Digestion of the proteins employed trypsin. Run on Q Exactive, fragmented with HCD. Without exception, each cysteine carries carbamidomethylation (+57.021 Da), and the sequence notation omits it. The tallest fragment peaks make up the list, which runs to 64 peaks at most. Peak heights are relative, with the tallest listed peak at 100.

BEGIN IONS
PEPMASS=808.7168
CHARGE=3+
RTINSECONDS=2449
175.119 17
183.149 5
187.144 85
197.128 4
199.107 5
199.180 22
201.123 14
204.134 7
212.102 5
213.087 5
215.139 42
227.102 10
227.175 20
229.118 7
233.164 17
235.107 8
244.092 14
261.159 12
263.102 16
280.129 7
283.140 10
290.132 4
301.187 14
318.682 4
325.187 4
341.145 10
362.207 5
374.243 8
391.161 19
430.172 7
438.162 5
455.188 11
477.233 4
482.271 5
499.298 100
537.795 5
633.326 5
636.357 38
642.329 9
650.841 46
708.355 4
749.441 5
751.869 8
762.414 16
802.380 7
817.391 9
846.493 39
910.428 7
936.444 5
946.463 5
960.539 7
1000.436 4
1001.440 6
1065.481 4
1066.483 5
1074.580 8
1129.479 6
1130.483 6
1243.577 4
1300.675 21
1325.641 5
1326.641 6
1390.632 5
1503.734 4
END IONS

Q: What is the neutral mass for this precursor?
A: The m/z less the proton mass (1.00728), all multiplied by 3, is 2423.129 Da.

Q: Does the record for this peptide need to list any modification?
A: No, nothing to report.

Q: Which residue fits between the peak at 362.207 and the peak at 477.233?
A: The distance between the peaks is 115.026, which fits the residue mass of aspartate (D), 115.027.

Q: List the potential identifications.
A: {"TLFDQWMSDPENNPIHPNLR": "firm"}

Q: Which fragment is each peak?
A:
499.298 → y4
187.144 → a2
650.841 → y11++
215.139 → b2
846.493 → y7
636.357 → y5
1300.675 → y11
391.161 → internal FDQ
175.119 → y1
233.164 → internal LF-CO
263.102 → internal FD
244.092 → internal DQ
261.159 → internal LF
455.188 → internal PENN
227.102 → internal PE
341.145 → internal PEN
642.329 → y11-NH3++
817.391 → y14++
235.107 → internal FD-CO
1074.580 → y9
751.869 → y13++
430.172 → internal DQW
960.539 → y8
910.428 → y15++
482.271 → y4-NH3
213.087 → internal DP
212.102 → internal NP
199.107 → internal PE-CO
362.207 → b3
537.795 → y9++
749.441 → y6
318.682 → y5++
708.355 → y12++
197.128 → b2-H2O
325.187 → internal NPI
477.233 → b4

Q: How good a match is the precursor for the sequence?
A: Expected m/z 808.7182; deviation -1.8 ppm.